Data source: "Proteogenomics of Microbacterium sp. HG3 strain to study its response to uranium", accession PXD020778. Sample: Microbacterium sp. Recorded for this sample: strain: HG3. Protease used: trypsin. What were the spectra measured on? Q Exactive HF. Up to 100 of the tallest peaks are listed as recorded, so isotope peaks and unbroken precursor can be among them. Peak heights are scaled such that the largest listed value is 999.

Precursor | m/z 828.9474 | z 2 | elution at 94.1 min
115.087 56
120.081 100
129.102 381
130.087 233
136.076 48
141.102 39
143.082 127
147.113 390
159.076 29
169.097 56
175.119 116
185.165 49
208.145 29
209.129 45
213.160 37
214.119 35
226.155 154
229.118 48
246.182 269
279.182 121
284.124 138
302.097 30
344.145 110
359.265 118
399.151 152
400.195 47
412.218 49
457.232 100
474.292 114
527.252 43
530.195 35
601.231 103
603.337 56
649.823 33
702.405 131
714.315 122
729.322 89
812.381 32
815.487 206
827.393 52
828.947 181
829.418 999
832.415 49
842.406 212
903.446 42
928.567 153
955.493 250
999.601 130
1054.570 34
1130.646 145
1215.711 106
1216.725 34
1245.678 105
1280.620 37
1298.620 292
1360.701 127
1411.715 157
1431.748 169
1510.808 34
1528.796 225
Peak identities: y_1 +K at 147.113 | y_2 +V at 246.182 | y_3 +L at 359.265 | y_4 +D at 474.292 | y_5 +E at 603.337 | y_6 +V at 702.405 | y_7 +I at 815.487 | y_8 +I at 928.567 | y_9 +A at 999.601 | y_10 +M at 1130.646 | y_11 +D at 1245.678 | y_12 +D at 1360.701 | y_13 +A at 1431.748 | y_14 +P at 1528.796 | b_2 +KP at 226.155 | b_4 +AD at 412.218 | b_5 +D at 527.252 | b_7 +MA at 729.322 | b_8 +I at 842.406 | b_9 +I at 955.493 | b_10 +V at 1054.570 | b_12 +ED at 1298.620 | b_12^2+ at 649.823 | b_13 +L at 1411.715 | b_14 +V at 1510.808 | y_1-H2O at 129.102 | y_1-NH3 at 130.087 | b_2-H2O at 208.145 | b_2-NH3 at 209.129 | b_3-H2O at 279.182 | b_12-H2O at 1280.620 | precursor^2+ at 828.947 | internal PA-CO at 141.102 | internal PA at 169.097 | internal IV-CO at 185.165 | internal IV at 213.160 | internal VE at 229.118 | internal PAD at 284.124 | internal ADD at 302.097 | internal VED at 344.145 | internal PADD at 399.151 | internal IVED at 457.232 | internal PADDM at 530.195 | internal PADDMA at 601.231
Best candidate: KPADDMAIIVEDLVK, confident, 99%
Molecular formula: C73H125N17O24S
Theoretical neutral mass: 1655.8804 Da
Neutral mass: 1655.880 Da
Stretches of unproven order: none